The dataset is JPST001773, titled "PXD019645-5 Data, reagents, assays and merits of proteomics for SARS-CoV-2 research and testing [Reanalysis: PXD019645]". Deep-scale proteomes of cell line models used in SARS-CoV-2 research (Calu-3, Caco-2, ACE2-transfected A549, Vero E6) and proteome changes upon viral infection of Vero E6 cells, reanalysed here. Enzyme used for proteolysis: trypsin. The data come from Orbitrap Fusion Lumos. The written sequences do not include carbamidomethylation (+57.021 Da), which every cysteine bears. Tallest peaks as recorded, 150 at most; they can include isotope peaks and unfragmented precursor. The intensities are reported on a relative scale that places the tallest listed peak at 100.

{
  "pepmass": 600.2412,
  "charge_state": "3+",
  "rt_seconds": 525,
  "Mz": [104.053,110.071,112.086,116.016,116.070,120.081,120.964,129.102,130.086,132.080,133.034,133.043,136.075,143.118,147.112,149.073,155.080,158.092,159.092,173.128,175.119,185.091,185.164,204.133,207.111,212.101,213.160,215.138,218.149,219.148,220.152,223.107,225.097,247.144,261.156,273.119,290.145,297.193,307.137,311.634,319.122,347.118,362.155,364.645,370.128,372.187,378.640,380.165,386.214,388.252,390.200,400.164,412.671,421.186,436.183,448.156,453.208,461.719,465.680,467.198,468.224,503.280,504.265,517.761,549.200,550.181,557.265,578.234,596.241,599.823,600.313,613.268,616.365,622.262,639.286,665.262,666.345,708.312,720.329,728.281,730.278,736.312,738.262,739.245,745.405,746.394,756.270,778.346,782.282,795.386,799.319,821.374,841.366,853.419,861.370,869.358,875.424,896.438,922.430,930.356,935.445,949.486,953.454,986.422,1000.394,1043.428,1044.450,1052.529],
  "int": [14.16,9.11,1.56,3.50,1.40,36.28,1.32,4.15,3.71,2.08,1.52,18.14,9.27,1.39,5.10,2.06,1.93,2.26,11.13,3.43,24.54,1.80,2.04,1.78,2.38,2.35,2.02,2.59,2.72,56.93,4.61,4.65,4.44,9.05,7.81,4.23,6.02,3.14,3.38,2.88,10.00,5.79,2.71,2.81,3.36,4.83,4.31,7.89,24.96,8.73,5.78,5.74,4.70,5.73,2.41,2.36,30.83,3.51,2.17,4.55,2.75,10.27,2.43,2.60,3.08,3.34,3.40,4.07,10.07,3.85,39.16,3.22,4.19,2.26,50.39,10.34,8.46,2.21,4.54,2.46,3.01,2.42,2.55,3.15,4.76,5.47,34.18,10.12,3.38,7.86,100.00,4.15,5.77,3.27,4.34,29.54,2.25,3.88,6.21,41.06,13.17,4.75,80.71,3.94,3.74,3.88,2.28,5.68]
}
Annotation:
175.119 y(1)
290.145 y(2)
453.208 y(3)
639.286 y(4)
799.319 y(5)
400.164 y(5)++
930.356 y(6)
465.680 y(6)++
380.165 b(3)
467.198 b(4)
596.241 b(5)
756.270 b(6)
378.640 b(6)++
869.358 b(7)
1000.394 b(8)
158.092 y(1)-NH3
273.119 y(2)-NH3
436.183 y(3)-NH3
622.262 y(4)-NH3
311.634 y(4)-NH3++
225.097 b(2)-H2O
362.155 b(3)-H2O
578.234 b(5)-H2O
738.262 b(6)-H2O
739.245 b(6)-NH3
370.128 b(6)-NH3++
728.281 a(6)
319.122 internal CW-CO
347.118 internal CW
104.053 immonium M
110.071 immonium H
112.086 immonium R-NH3
133.043 immonium C(cam)
136.075 immonium Y
159.092 immonium W
Top candidate: NQHSECLMCWYDR, confident, 99%
Modified residues: only the fixed ones
Elemental formula: C74H107N23O24S3
Monoisotopic mass: 1797.7021 Da
Backbone bonds with an ion: 10 of 12
Neutral mass: 1797.702 Da
Order not shown by the fragments: N1-H3